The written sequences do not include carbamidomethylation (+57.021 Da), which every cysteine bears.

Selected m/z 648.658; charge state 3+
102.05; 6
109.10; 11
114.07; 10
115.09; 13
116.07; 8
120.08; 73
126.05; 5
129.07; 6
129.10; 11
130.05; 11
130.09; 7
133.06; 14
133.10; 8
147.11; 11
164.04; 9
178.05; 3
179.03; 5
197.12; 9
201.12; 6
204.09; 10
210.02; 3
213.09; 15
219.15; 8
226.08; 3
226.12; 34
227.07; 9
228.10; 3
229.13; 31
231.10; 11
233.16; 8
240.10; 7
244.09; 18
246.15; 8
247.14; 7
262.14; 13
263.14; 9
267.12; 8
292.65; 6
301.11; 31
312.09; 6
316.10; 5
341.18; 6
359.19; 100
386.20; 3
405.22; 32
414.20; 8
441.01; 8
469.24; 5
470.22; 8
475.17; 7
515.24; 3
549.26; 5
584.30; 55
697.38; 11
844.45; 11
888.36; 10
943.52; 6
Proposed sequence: DQGLTEEDIVFLPQPDK
Confidence: 0.99
Modified residues: none
Chemical formula: C86H134N20O31
Calculated mass: 1942.9524 Da
Backbone bonds with an ion: 12 of 16
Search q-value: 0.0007
Protein's organism: Rattus norvegicus
Neutral mass: 1942.952 Da
Order not shown by the fragments: D1-Q2, E6-D8, P13-Q14
Fragment assignments: 359.19 y3 | 120.08 Imm-F | 584.30 y5 | 226.12 internal-PQ | 301.11 b3 | 244.09 b2 | 213.09 internal-PD | 262.14 y2 | 129.10 y1-H2O | 231.10 internal-TE | 844.45 y7 | 147.11 y1 | 697.38 y6 | 888.36 b8 | 227.07 b2-NH3 | 414.20 b4 | 219.15 internal-VF-CO | 470.22 y4-NH3 | 247.14 internal-VF | 130.09 y1-NH3 | 475.17 internal-TEED | 943.52 y8 | 292.65 y5²⁺ | 102.05 Imm-E | 341.18 y3-H2O | 469.24 y4-H2O | 226.08 b2-H2O | 515.24 b5 | 386.20 a4

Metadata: Source species: Rattus norvegicus. The sample: method: nanoLC-MS/MS, data-dependent acquisition, label-free. The protease here was trypsin.